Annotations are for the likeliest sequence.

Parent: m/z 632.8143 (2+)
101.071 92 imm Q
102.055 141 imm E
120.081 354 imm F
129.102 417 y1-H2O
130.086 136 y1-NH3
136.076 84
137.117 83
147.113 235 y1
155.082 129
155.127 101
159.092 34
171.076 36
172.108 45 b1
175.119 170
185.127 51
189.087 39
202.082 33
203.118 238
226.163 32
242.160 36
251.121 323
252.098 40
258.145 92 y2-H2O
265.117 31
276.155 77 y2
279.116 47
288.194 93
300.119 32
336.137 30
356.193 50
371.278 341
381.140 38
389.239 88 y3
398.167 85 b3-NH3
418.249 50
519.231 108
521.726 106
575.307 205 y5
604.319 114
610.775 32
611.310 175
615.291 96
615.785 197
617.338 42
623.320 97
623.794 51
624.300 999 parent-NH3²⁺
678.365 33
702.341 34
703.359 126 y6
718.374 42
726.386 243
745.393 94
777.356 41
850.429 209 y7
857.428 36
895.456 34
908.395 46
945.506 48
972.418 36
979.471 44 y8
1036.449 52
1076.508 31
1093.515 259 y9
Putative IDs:
  [Carbamyl]-KNEFQGELEK	near certain, 99%
Calculated monoisotopic mass: 1263.6095 Da
Precursor mass error: +3.6 ppm
Bonds covered: 8 of 9
Source protein: Golgi membrane protein 1 (GOLM1, Q8NBJ4)
Residues: 67-76
Measured neutral mass: 1263.614 Da
Stretches of unproven order: G6-E7

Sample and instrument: Species of origin: Homo sapiens. The sample: material: cells; strain: 143B.TK- and its rho0 derivative (mixed); method: SILAC labelling, Q Exactive; silac mix: rho0 cells versus parental 143B.TK- cells. Peptides were generated by digestion with trypsin. Method used for fragmentation: HCD.